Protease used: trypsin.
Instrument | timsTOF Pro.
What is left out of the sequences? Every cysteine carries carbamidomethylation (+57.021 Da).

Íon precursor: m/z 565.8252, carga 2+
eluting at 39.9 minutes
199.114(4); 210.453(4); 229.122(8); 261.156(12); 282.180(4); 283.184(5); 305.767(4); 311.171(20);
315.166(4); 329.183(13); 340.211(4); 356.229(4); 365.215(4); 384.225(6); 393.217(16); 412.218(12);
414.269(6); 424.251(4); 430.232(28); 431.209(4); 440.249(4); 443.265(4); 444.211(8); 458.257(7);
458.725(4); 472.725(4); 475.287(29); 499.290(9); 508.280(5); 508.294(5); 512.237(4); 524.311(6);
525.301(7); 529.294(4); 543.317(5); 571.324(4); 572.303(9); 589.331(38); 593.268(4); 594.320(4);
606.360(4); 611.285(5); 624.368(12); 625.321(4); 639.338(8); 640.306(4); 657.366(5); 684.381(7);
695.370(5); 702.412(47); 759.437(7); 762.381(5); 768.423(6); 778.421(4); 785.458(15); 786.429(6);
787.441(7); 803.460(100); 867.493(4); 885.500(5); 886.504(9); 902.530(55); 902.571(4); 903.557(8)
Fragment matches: 261.156 y2, 475.287 y4, 589.331 y5, 702.412 y6, 803.460 y7, 902.530 y8, 356.229 y3-H2O, 458.257 y4-NH3, 571.324 y5-H2O, 572.303 y5-NH3, 785.458 y7-H2O, 786.429 y7-NH3, 885.500 y8-NH3, 524.311 b5-H2O, 639.338 b6-NH3, 311.171 internal TLN-H2O, 329.183 internal TLN, 430.232 internal TLNT
Peptide call: EVVTLNTLNK
Probability correct: 0.99
Modified residues: none
Monoisotopic mass: 1129.6343 Da
Matched intensity: 61%
Bond coverage: 6 of 9
Source protein: Complement component 5 (c5, A0A8C9XJE4)
Residues whose order the peaks leave open: E1-V2, T7-L8, N9-K10